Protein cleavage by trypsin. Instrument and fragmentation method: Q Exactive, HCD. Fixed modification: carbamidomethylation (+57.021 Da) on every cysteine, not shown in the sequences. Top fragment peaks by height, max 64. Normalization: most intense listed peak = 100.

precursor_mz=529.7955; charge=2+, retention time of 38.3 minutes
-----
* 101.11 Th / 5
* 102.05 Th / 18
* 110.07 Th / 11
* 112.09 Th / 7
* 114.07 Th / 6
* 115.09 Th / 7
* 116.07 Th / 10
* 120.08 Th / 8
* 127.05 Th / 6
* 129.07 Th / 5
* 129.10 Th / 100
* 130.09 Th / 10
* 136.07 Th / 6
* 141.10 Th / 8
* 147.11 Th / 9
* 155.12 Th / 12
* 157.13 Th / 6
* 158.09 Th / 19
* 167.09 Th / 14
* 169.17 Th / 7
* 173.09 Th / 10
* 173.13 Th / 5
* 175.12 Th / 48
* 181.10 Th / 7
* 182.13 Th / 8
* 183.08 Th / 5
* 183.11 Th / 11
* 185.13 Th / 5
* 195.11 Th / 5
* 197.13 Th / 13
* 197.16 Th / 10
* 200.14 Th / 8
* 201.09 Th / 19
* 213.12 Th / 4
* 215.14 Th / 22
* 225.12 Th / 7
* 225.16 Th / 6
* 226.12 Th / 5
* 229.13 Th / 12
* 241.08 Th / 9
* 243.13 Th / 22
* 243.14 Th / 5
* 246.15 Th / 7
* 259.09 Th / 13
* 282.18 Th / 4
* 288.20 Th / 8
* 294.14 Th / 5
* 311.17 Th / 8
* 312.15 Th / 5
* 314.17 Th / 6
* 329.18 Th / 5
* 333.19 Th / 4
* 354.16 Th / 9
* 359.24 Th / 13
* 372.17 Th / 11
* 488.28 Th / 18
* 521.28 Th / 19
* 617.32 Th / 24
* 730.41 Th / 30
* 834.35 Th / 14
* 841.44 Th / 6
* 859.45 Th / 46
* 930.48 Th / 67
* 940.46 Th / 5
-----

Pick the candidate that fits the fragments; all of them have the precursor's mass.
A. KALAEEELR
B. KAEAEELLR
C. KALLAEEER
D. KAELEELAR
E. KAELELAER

Selected: D, KAELEELAR. Per candidate, the matched b and y ions number 5 for A, 7 for B, 4 for C, 10 for D and 8 for E.

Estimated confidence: almost certain
Annotated peaks: a1 101.11, immonium E 102.05, immonium R-NH3 112.09, internal LA-CO 157.13, y1-NH3 158.09, internal AE-CO 173.09, y1 175.12, b2-H2O 182.13, internal AE-H2O 183.08, b2-NH3 183.11, internal LA 185.13, b2 200.14, internal AE 201.09, b4-NH3(2+) 213.12, internal EL-CO 215.14, internal EL-H2O 225.12, y2-NH3 229.13, internal EE-H2O 241.08, internal EL 243.13, y2 246.15, internal EE 259.09, b3-H2O 311.17, b3-NH3 312.15, internal AEL 314.17, b3 329.18, internal ELE-H2O 354.16, y3 359.24, internal ELE 372.17, y4 488.28, p-NH3(2+) 521.28, y5 617.32, y6 730.41, y7-H2O 841.44, y7 859.45, y8 930.48